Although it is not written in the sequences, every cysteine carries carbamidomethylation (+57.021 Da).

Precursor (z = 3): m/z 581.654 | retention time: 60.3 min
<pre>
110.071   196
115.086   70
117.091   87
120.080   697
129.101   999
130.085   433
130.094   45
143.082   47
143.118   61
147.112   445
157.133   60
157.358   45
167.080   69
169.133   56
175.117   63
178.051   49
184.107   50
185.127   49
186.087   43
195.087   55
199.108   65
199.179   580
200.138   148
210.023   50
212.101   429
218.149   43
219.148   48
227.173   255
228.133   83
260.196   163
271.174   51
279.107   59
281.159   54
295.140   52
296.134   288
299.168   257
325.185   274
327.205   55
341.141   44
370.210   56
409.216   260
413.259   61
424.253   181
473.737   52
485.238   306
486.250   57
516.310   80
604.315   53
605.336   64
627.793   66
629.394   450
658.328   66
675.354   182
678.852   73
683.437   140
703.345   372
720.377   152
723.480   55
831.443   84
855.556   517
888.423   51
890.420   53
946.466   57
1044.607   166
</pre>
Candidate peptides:
1) (carb)-GLRDFAKDNPNLVIK [75%]
Measured neutral mass: 1741.940 Da
Peak labels:
<pre>
110.071   196 unassigned
115.086   70 unassigned
117.091   87 unassigned
120.080   697 imm. F
129.101   999 y1-H2O
130.085   433 y1-NH3
130.094   45 unassigned
143.082   47 unassigned
143.118   61 unassigned
147.112   445 y1
157.133   60 unassigned
157.358   45 unassigned
167.080   69 unassigned
169.133   56 unassigned
175.117   63 unassigned
178.051   49 unassigned
184.107   50 unassigned
185.127   49 unassigned
186.087   43 unassigned
195.087   55 unassigned
199.108   65 unassigned
199.179   580 unassigned
200.138   148 unassigned
210.023   50 unassigned
212.101   429 unassigned
218.149   43 unassigned
219.148   48 unassigned
227.173   255 unassigned
228.133   83 unassigned
260.196   163 y2
271.174   51 unassigned
279.107   59 unassigned
281.159   54 unassigned
295.140   52 unassigned
296.134   288 unassigned
299.168   257 unassigned
325.185   274 int. PNL
327.205   55 unassigned
341.141   44 unassigned
370.210   56 b3
409.216   260 unassigned
413.259   61 unassigned
424.253   181 int. PNLV
473.737   52 b8^2
485.238   306 b4
486.250   57 unassigned
516.310   80 unassigned
604.315   53 unassigned
605.336   64 unassigned
627.793   66 b11-NH3^2
629.394   450 unassigned
658.328   66 unassigned
675.354   182 a6
678.852   73 y12-NH3^2
683.437   140 y6
703.345   372 b6
720.377   152 unassigned
723.480   55 unassigned
831.443   84 b7
855.556   517 unassigned
888.423   51 unassigned
890.420   53 unassigned
946.466   57 b8
1044.607   166 unassigned
</pre>

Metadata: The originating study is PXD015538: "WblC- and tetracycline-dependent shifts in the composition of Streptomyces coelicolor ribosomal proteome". The sample was prepared from Streptomyces coelicolor A3(2). YEME cultures treated with 0.25 µg/ml tetracycline for 2 h; 70S ribosomes purified by sucrose gradient, urea denatured, reduced, alkylated, trypsin digested, C18 cleaned; nanoLC C18 100 min gradient, Q Exactive HCD, label-free quantification in MaxQuant. Conditions of this sample: strain: A3(2); material: 70S ribosome fraction; genotype: wblC deletion mutant; treatment: tetracycline; dose: 0.25 µg/ml; time: 2 h. enzyme=trypsin. Mass spectrometer Q Exactive, fragmentation HCD.